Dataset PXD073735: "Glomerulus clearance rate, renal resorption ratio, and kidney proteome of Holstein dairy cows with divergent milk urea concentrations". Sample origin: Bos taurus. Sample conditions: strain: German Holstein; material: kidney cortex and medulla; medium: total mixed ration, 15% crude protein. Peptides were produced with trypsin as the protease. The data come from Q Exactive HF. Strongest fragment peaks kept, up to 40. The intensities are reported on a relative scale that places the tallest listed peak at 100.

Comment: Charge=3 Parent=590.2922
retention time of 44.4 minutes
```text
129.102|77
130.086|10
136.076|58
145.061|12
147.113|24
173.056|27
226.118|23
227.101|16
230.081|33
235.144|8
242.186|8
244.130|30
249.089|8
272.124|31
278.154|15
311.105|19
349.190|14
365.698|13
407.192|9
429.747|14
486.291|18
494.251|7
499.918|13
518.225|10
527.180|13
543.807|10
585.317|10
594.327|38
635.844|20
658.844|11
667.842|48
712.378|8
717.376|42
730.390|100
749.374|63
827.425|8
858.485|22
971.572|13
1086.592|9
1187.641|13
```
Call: N[Deamidated]GVYM[Oxidation]TDIKPQGVAMK (98%)
Modified residues: deamidation on N1 and oxidation on M5; Chemical formula: C76H125N19O25S2; Theoretical neutral mass: 1767.8535 Da; Bonds covered: 12 of 15; Protein match: Na(+)/H(+) exchange regulatory cofactor NHE-RF3 (PDZK1, Q3T0X8); Position in protein: 155-170; Neutral mass: 1767.855 Da
Ion assignments: {"129.102": "y1-H2O", "130.086": "y1-NH3", "136.076": "immonium Y", "145.061": "a2", "147.113": "y1", "173.056": "b2", "226.118": "PQ internal", "242.186": "IK internal", "244.130": "a3", "249.089": "M[Oxidation]T internal", "272.124": "b3", "278.154": "y2", "311.105": "YM[Oxidation] internal", "349.190": "y3", "365.698": "y7++", "429.747": "y8++", "486.291": "y9++", "499.918": "y13+++", "518.225": "b5-CH4SO", "527.180": "YM[Oxidation]TD internal", "543.807": "y10++", "585.317": "y11-H2O++", "594.327": "y11++", "635.844": "y12-CH4SO++", "658.844": "y12-H2O++", "667.842": "y12++", "717.376": "y13-CH4SO++", "730.390": "y7", "749.374": "y13++", "827.425": "y15++", "858.485": "y8", "971.572": "y9", "1086.592": "y10", "1187.641": "y11"}